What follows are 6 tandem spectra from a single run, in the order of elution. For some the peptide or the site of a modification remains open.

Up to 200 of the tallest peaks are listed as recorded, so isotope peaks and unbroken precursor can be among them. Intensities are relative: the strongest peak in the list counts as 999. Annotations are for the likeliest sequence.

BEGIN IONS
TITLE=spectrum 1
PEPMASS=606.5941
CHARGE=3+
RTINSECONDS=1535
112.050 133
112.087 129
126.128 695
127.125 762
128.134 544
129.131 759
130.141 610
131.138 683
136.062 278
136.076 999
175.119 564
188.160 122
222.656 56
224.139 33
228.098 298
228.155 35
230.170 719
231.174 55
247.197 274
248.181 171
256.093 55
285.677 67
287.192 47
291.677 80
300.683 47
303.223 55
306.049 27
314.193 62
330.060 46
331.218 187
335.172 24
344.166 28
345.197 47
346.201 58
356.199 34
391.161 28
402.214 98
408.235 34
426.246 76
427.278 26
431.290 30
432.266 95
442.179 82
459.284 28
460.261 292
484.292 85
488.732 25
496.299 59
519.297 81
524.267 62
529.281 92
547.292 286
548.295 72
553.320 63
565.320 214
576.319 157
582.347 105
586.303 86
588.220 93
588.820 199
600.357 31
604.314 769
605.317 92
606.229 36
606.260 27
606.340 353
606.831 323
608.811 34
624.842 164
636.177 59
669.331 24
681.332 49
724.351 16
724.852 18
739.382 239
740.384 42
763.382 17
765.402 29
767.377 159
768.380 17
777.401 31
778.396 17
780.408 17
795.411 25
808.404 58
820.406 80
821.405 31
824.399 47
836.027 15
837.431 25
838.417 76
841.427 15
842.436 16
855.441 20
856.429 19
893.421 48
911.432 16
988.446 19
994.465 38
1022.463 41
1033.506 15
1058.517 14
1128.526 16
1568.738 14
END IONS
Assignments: {"112.09": "Imm-R-NH3", "126.13": "reporter ion", "127.13": "reporter ion", "128.13": "reporter ion", "129.13": "reporter ion", "130.14": "reporter ion", "131.14": "reporter ion", "136.08": "Imm-Y", "175.12": "y1+", "222.66": "y3++", "230.17": "whole tag", "231.17": "whole tag 13C", "300.68": "y5-H3PO4++", "303.22": "a1+", "314.19": "y2-NH3+", "331.22": "b1+", "427.28": "y3-NH3+", "432.27": "a2+", "460.26": "b2+", "519.30": "a3+", "529.28": "b3-H2O+", "547.29": "b3+", "548.30": "b3+ 13C", "576.32": "a4+", "586.30": "b4-H2O+", "600.36": "y5-H3PO4+", "604.31": "b4+", "605.32": "b4+ 13C", "739.38": "a5+", "740.38": "a5+ 13C", "767.38": "b5+", "768.38": "b5+ 13C", "824.40": "b6+", "893.42": "b7-H3PO4+", "1022.46": "b8-H3PO4+"}
Suggested sequence: (+229.16)-TESGYGS(+79.97)ESS(+79.97)LRR
Match probability: 60%
Lower-ranked matches: (+229.16)-TESGYGS(+79.97)ES(+79.97)SLRR [35%]

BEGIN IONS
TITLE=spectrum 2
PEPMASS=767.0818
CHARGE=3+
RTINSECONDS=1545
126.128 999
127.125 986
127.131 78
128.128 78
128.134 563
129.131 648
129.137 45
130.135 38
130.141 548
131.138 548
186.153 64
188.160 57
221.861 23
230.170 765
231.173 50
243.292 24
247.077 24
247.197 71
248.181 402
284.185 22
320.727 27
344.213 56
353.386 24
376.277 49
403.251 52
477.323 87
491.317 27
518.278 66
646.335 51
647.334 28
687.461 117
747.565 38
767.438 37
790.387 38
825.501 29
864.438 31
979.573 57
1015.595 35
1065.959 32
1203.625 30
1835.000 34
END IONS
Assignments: {"126.13": "reporter ion", "127.13": "reporter ion", "127.13": "reporter ion", "128.13": "reporter ion", "128.13": "reporter ion", "129.13": "reporter ion", "129.14": "reporter ion", "130.14": "reporter ion", "130.14": "reporter ion", "131.14": "reporter ion", "230.17": "whole tag", "231.17": "whole tag 13C", "344.21": "b1+", "376.28": "y1+", "403.25": "a2+", "477.32": "y2+", "518.28": "b3+", "646.34": "b4+", "647.33": "b4+ 13C", "687.46": "y4+", "790.39": "b6+"}
Suggested sequence: (+229.16)-NSSQSGGK(+229.16)PGSS(+79.97)PITK(+229.16)
Match probability: 55%
Lower-ranked matches: (+229.16)-NSSQS(+79.97)GGK(+229.16)PGSSPITK(+229.16) [20%]; (+229.16)-NSSQSGGK(+229.16)PGS(+79.97)SPITK(+229.16) [10%]

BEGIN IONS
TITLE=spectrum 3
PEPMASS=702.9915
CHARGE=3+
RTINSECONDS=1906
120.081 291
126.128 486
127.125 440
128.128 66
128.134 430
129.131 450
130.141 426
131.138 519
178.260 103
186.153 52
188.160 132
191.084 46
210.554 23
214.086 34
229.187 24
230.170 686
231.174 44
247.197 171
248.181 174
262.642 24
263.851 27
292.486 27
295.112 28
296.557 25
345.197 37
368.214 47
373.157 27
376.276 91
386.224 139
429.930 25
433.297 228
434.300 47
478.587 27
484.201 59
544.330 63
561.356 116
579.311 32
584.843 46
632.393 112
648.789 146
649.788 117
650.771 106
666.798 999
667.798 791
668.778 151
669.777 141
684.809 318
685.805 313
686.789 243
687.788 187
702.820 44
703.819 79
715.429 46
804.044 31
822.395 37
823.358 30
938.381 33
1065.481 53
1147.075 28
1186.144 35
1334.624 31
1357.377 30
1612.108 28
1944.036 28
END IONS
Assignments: {"120.08": "Imm-F", "126.13": "reporter ion", "127.13": "reporter ion", "128.13": "reporter ion", "128.13": "reporter ion", "129.13": "reporter ion", "130.14": "reporter ion", "131.14": "reporter ion", "230.17": "whole tag", "231.17": "whole tag 13C", "376.28": "y1+", "386.22": "b2-H3PO4+", "433.30": "y2+", "434.30": "y2+ 13C", "484.20": "b2+", "544.33": "y3-NH3+", "561.36": "y3+", "632.39": "y4+", "715.43": "y5-CH4SO+", "823.36": "b6+", "938.38": "b7+"}
Suggested sequence: (+229.16)-SS(+79.97)PGGQDEGGFM(+15.99)AQGK(+229.16)
Match probability: 75%
Lower-ranked matches: (+229.16)-S(+79.97)SPGGQDEGGFM(+15.99)AQGK(+229.16) [10%]

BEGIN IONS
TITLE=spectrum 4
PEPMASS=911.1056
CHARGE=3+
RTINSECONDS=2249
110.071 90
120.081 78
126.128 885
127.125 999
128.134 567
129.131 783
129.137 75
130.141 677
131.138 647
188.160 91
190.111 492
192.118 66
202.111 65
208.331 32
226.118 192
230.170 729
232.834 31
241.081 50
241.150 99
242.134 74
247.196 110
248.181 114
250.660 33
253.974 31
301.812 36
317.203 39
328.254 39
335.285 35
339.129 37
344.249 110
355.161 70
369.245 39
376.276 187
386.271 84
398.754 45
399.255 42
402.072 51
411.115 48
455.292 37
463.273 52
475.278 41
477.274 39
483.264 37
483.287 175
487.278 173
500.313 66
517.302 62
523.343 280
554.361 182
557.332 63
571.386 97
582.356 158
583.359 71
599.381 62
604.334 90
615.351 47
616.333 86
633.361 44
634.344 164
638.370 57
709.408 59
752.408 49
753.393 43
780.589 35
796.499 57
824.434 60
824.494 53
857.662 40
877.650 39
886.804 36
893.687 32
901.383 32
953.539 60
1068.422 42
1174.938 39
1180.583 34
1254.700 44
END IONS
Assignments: {"120.08": "Imm-F", "126.13": "reporter ion", "127.13": "reporter ion", "128.13": "reporter ion", "129.13": "reporter ion", "129.14": "reporter ion", "130.14": "reporter ion", "131.14": "reporter ion", "230.17": "whole tag", "250.66": "b2++", "355.16": "internal PQE", "376.28": "y1+", "386.27": "b1+", "477.27": "b6++", "483.29": "b2-NH3+", "500.31": "b2+", "523.34": "y2+", "571.39": "a3+", "582.36": "b3-NH3+", "583.36": "b3-NH3+ 13C", "599.38": "b3+", "638.37": "y3+", "709.41": "y4+", "796.50": "a5+", "824.43": "y5+", "824.49": "b5+", "953.54": "b6+"}
Suggested sequence: (+229.16)-RNVPQEESLEDS(+79.97)DVDADFK(+229.16)
Match probability: 65%
Lower-ranked matches: (+229.16)-RNVPQEES(+79.97)LEDSDVDADFK(+229.16) [25%]

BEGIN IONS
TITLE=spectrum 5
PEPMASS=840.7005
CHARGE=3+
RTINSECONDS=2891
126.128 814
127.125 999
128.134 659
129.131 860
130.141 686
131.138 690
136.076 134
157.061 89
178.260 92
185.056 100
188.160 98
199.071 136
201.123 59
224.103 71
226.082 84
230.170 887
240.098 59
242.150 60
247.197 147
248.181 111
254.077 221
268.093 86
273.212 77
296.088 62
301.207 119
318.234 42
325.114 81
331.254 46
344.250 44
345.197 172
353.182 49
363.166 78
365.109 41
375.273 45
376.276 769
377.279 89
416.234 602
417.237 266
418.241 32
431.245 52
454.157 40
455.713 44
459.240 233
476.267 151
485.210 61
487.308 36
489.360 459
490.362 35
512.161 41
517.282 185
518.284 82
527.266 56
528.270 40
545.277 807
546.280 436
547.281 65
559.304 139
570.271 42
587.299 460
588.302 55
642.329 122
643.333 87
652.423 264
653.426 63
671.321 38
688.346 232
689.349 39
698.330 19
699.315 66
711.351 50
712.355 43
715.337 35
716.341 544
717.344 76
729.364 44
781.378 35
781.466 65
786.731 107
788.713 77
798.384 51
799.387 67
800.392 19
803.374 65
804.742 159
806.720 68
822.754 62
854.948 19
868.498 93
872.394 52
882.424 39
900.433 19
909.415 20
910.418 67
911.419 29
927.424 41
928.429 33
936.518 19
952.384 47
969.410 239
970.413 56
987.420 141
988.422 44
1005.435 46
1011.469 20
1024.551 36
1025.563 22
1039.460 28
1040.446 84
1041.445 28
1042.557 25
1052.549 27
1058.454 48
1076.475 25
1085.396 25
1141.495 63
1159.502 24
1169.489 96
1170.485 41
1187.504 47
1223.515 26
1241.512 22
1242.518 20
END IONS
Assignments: {"126.13": "reporter ion", "127.13": "reporter ion", "128.13": "reporter ion", "129.13": "reporter ion", "130.14": "reporter ion", "131.14": "reporter ion", "136.08": "Imm-Y", "230.17": "whole tag", "345.20": "b1+", "376.28": "y1+", "377.28": "y1+ 13C", "431.25": "a2+", "459.24": "b2+", "489.36": "y2+", "490.36": "y2+ 13C", "559.30": "a3+", "570.27": "b3-NH3+", "587.30": "b3+", "588.30": "b3+ 13C", "652.42": "y3+", "653.43": "y3+ 13C", "688.35": "a4+", "689.35": "a4+ 13C", "698.33": "b4-H2O+", "699.32": "b4-NH3+", "716.34": "b4+", "717.34": "b4+ 13C", "781.47": "y4+", "803.37": "b5+", "868.50": "y5+", "872.39": "b6-H3PO4+", "987.42": "b7-H3PO4+", "988.42": "b7-H3PO4+ 13C", "1024.55": "y7-H3PO4+", "1025.56": "y7-H3PO4+ 13C", "1039.46": "y16-H3PO4++", "1058.45": "b8-H3PO4+", "1085.40": "b7+", "1187.50": "b9-H3PO4+"}
Suggested sequence: (+229.16)-DNQESS(+79.97)DAELS(+79.97)SSEYIK(+229.16)
Match probability: 60%
Lower-ranked matches: (+229.16)-DNQESS(+79.97)DAELSS(+79.97)SEYIK(+229.16) [35%]

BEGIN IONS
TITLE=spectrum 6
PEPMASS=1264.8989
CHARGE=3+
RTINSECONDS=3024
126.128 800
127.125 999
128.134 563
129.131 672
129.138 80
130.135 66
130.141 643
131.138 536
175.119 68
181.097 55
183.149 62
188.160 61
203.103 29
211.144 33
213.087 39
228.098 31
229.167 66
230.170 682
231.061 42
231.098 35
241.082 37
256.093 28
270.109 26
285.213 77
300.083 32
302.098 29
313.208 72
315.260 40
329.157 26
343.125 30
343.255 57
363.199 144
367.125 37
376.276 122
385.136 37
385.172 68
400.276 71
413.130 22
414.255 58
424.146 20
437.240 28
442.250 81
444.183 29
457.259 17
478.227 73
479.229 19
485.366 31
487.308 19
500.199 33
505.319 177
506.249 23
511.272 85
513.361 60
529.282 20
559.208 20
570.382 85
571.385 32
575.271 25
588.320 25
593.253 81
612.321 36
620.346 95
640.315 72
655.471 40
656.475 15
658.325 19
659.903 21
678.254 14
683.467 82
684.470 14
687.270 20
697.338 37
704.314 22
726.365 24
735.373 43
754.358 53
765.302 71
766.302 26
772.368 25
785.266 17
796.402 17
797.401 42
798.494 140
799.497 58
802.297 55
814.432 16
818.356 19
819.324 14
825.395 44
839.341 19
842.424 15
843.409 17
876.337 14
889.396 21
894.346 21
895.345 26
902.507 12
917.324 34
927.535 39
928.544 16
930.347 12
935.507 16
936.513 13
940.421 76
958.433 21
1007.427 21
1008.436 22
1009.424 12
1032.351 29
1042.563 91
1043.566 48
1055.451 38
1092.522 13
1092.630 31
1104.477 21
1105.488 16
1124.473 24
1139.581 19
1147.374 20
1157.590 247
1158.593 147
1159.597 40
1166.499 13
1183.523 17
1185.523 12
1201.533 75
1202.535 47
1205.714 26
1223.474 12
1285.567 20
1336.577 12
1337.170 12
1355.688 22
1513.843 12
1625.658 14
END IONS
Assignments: {"126.13": "reporter ion", "127.13": "reporter ion", "128.13": "reporter ion", "129.13": "reporter ion", "129.14": "reporter ion", "130.14": "reporter ion", "130.14": "reporter ion", "131.14": "reporter ion", "175.12": "y1+", "230.17": "whole tag", "302.10": "internal ADD", "315.26": "a1+", "343.26": "b1+", "363.20": "y3+", "385.17": "internal DPTA", "400.28": "b2+", "437.24": "internal PPLE", "478.23": "y4+", "479.23": "y4+ 13C", "485.37": "a3+", "500.20": "internal PTADD", "513.36": "b3+", "570.38": "b4+", "571.39": "b4+ 13C", "593.25": "y5+", "655.47": "a5+", "656.48": "a5+ 13C", "683.47": "b5+", "684.47": "b5+ 13C", "765.30": "y7+", "766.30": "y7+ 13C", "798.49": "b6+", "799.50": "b6+ 13C", "876.34": "y8-H2O+", "894.35": "y8+", "927.54": "b7+", "928.54": "b7+ 13C", "1007.43": "y9+", "1008.44": "y9+ 13C", "1042.56": "b8+", "1043.57": "b8+ 13C", "1104.48": "y10+", "1105.49": "y10+ 13C", "1139.58": "b9-H2O+", "1157.59": "b9+", "1158.59": "b9+ 13C", "1159.60": "b9+ 13C2", "1183.52": "y11-H2O+", "1201.53": "y11+", "1202.54": "y11+ 13C", "1355.69": "b11+"}
Suggested sequence: (+229.16)-LGLGIDEDDPTADDTSAAVTEEM(+15.99)PPLEGDDDTSR
Match probability: 99%
Lower-ranked matches: none close

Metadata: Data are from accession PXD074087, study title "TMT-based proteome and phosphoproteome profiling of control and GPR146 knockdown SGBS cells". The sample derives from Homo sapiens. Conditions of this sample: strain: SGBS; material: preadipocyte cells; extract: TiO2-enriched phosphopeptides; multiplexed conditions: control and GPR146 knockdown, 3 replicates each. Cleaved with trypsin. The instrument was Orbitrap Fusion Lumos, and the fragmentation method was HCD.